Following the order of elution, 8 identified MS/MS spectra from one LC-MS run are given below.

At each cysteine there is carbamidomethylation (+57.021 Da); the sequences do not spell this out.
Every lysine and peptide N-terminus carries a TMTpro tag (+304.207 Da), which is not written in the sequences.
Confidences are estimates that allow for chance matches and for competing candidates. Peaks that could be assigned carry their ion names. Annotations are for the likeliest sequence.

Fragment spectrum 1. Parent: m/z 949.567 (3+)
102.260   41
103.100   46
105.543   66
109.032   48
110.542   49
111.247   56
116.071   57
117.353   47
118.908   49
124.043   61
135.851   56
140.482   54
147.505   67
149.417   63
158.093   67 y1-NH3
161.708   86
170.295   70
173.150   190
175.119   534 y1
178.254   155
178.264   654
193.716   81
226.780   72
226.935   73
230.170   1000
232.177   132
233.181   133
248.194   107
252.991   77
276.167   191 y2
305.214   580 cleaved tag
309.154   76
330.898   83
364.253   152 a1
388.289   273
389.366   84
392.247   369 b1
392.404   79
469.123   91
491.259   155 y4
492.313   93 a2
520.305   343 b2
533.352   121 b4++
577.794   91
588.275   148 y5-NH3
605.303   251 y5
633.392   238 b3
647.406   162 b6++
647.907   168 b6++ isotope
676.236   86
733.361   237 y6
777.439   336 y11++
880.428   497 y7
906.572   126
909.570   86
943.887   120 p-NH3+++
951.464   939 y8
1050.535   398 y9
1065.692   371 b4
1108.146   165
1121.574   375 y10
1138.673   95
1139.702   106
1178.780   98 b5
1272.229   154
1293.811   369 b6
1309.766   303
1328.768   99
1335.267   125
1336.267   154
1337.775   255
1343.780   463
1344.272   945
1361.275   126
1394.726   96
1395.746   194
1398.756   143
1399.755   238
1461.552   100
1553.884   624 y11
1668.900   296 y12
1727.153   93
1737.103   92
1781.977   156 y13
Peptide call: SQLKIDKAVAFQNSQTR
Reliability: 99%
Could also be: none close
Elemental formula: C107[13C]21H215N29[15N]6O36 | Calculated monoisotopic mass: 2845.6596 Da | Backbone bonds with an ion: 15 of 16 | Protein match: Cytochrome b-c1 complex subunit 2, mitochondrial (Uqcrc2, Q9DB77)

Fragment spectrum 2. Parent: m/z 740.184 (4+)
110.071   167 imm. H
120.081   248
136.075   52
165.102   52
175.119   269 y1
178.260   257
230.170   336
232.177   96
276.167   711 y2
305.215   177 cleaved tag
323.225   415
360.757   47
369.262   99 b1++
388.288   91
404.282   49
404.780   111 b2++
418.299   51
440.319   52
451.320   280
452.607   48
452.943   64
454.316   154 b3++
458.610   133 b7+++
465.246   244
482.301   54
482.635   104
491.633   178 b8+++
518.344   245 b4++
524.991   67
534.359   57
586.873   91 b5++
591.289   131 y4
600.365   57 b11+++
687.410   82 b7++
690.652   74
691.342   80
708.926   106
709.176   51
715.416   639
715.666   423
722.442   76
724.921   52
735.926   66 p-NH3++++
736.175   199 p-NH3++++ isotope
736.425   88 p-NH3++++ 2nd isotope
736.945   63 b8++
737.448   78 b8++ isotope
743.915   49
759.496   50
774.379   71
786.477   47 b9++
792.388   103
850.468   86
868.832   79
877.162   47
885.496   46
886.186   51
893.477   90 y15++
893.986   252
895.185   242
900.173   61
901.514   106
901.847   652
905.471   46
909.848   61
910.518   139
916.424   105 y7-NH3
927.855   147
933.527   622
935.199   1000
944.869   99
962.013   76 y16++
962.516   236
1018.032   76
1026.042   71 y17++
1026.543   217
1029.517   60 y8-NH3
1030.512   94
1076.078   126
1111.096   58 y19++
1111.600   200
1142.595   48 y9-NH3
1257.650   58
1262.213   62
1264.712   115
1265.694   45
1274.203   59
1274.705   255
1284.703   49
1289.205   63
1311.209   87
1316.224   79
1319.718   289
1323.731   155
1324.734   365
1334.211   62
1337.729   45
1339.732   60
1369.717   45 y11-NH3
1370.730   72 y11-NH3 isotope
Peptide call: KAVQHSNVVINLIGREWETR
Reliability: 90%
Could also be: none close
Elemental formula: C119[13C]14H219N35[15N]4O36 | Calculated monoisotopic mass: 2956.6856 Da | Backbone bonds with an ion: 12 of 19 | Protein match: NADH dehydrogenase [ubiquinone] 1 alpha subcomplex subunit 9, mitochondrial (Ndufa9, Q9DC69)

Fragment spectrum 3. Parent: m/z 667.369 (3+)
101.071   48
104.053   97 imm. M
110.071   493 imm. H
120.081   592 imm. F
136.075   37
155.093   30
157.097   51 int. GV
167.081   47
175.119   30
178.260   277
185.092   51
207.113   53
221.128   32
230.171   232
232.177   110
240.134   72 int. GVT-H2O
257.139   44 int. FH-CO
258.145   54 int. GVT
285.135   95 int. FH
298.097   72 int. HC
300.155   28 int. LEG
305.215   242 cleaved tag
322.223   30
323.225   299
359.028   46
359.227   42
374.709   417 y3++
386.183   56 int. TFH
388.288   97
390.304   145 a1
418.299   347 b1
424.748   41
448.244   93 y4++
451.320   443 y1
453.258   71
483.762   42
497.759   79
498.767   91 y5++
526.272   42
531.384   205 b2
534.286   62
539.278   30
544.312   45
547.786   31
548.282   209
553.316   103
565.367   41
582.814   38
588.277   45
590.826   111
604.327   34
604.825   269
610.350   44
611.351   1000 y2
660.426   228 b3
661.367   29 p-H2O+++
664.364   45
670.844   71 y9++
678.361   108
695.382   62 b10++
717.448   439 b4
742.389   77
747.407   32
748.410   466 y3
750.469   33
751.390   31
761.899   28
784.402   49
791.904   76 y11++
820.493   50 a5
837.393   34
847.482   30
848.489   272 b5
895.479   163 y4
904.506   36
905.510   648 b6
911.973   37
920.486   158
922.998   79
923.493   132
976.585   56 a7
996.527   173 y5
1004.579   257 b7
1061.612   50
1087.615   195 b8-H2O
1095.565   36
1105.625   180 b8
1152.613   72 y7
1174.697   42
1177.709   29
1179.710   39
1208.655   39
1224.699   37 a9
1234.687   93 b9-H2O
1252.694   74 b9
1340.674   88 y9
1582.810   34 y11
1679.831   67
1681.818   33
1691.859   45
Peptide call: ILEGMGVTFHCK
Reliability: 99%
Could also be: none close
Elemental formula: C77[13C]14H148N18[15N]4O23S2 | Calculated monoisotopic mass: 1999.0880 Da | Backbone bonds with an ion: 11 of 11 | Protein match: Titin (Ttn, A2ASS6)

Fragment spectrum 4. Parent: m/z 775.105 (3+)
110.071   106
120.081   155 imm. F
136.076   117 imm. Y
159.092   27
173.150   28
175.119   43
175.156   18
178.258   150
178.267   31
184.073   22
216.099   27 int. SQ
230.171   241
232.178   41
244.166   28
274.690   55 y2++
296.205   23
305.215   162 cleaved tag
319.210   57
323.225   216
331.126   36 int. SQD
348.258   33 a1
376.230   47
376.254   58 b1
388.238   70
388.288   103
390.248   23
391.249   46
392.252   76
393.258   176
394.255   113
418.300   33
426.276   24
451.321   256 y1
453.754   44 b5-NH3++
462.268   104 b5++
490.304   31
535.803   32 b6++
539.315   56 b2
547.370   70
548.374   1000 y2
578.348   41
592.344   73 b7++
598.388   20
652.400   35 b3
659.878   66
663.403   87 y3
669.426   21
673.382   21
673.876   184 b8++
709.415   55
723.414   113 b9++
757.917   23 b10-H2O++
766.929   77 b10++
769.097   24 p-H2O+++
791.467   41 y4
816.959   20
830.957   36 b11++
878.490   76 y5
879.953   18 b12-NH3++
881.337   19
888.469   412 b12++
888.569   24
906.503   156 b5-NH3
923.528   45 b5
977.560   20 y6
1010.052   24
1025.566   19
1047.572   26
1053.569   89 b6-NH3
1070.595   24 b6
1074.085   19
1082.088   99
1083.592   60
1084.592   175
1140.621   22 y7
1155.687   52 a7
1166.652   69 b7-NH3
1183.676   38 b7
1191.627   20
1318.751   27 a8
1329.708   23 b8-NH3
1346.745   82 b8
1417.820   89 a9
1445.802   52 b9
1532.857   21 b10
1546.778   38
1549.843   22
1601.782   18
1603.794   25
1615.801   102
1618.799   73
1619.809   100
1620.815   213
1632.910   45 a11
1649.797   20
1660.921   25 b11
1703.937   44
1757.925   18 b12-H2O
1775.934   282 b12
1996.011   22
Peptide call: AYLRDFIYVSQDPK
Reliability: 99%
Could also be: none close
Elemental formula: C96[13C]14H169N21[15N]4O29 | Calculated monoisotopic mass: 2322.2869 Da | Backbone bonds with an ion: 12 of 13 | Protein match: Trifunctional enzyme subunit beta, mitochondrial (Hadhb, Q99JY0)

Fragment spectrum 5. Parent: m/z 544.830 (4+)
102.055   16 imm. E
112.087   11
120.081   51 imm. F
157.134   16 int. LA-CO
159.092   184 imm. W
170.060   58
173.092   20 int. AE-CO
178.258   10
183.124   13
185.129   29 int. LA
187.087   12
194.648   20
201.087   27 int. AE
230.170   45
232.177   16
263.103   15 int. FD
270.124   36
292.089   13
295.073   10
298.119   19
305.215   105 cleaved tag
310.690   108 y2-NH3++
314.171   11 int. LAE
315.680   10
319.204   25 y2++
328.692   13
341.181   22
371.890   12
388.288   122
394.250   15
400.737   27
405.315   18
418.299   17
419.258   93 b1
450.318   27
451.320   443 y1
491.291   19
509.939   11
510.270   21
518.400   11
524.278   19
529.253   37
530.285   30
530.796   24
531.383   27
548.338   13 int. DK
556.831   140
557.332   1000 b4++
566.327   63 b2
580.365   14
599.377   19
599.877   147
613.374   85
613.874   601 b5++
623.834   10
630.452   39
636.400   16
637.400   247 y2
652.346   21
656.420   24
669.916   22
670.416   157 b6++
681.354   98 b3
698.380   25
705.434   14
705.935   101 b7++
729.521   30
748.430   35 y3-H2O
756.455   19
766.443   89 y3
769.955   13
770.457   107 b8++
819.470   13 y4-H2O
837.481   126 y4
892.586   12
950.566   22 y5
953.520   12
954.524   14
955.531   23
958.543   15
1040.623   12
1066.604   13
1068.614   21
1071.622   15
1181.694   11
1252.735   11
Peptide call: NFDKILAEWK
Reliability: 99%
Could also be: none close
Elemental formula: C84[13C]21H165N17[15N]6O25 | Calculated monoisotopic mass: 2175.2874 Da | Backbone bonds with an ion: 9 of 9

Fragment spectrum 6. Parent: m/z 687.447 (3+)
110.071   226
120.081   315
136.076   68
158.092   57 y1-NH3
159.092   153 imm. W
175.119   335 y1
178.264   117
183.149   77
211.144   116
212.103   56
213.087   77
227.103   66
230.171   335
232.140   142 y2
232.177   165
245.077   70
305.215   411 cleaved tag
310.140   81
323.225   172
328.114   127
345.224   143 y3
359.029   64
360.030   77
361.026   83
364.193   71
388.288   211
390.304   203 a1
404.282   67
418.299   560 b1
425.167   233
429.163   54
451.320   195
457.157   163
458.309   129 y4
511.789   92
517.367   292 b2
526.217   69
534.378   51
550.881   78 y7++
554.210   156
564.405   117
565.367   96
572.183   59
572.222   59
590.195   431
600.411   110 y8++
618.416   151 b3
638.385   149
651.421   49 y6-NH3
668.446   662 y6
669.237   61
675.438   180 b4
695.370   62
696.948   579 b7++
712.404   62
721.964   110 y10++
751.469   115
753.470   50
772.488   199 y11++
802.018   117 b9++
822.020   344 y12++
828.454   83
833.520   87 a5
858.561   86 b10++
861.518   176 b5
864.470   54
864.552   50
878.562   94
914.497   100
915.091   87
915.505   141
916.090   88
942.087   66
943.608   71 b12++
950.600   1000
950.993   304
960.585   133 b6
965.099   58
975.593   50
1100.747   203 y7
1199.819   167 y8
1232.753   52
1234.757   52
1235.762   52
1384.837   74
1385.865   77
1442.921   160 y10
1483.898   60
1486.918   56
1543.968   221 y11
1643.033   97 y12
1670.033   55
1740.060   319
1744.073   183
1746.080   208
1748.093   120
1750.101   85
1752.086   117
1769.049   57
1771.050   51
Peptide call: LVTGWVKPIIIGR
Reliability: 99%
Could also be: none close
Elemental formula: C86[13C]14H168N20[15N]4O21 | Calculated monoisotopic mass: 2059.3167 Da | Backbone bonds with an ion: 11 of 12 | Protein match: Isocitrate dehydrogenase [NADP] cytoplasmic (Idh1, O88844)

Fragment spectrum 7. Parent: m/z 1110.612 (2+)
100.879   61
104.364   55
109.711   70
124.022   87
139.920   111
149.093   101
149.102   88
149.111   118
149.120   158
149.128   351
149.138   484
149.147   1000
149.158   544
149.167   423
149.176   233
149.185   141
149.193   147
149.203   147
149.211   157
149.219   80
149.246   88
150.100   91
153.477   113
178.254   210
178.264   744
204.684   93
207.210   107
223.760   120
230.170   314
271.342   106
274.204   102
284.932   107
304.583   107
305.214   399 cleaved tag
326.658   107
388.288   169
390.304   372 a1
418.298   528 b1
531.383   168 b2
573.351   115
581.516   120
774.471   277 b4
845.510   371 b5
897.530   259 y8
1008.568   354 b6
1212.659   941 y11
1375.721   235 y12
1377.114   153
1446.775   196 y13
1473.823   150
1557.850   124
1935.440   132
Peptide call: ILNEAYPSMPVGIIGWR
Reliability: 90%
Could also be: none close
Elemental formula: C97[13C]7H163N23[15N]2O26S | Calculated monoisotopic mass: 2219.2097 Da | Backbone bonds with an ion: 6 of 16 | Protein match: Translation initiation factor IF-2, mitochondrial (Mtif2, Q91YJ5)

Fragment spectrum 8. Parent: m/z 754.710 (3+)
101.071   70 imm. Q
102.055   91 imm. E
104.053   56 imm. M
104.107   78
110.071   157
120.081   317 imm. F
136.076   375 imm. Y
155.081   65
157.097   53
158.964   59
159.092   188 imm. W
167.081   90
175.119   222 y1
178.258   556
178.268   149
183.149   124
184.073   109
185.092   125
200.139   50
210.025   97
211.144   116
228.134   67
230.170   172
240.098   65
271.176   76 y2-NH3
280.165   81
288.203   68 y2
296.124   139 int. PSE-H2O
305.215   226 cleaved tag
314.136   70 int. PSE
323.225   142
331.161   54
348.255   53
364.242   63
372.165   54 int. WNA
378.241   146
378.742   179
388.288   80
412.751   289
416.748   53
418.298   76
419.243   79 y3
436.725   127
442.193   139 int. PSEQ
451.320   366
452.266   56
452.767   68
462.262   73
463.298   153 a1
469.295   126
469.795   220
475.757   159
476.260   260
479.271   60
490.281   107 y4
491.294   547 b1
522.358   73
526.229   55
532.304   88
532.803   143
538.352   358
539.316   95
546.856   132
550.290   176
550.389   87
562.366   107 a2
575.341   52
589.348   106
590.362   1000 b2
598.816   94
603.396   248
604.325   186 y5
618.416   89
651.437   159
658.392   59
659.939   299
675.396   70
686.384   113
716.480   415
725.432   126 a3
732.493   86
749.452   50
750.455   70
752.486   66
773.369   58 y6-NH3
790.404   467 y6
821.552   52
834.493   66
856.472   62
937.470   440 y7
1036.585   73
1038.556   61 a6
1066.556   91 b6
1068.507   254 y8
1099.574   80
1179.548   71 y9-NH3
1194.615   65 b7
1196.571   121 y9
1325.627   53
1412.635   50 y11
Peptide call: WVYPSEQMFWNAMLR
Reliability: 99%
Could also be: none close
Elemental formula: C100[13C]7H153N23[15N]2O25S2 | Calculated monoisotopic mass: 2261.1086 Da | Backbone bonds with an ion: 12 of 14 | Protein match: Holocytochrome c-type synthase (Hccs, P53702)

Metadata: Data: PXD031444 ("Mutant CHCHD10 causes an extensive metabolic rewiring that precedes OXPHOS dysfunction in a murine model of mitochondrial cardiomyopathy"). Origin (species): Mus musculus. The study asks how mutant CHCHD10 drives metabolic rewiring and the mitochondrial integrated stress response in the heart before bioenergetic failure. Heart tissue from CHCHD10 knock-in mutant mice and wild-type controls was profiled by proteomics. Proteolysis: trypsin. Fragmentation was carried out by HCD, with Orbitrap Fusion Lumos as the instrument.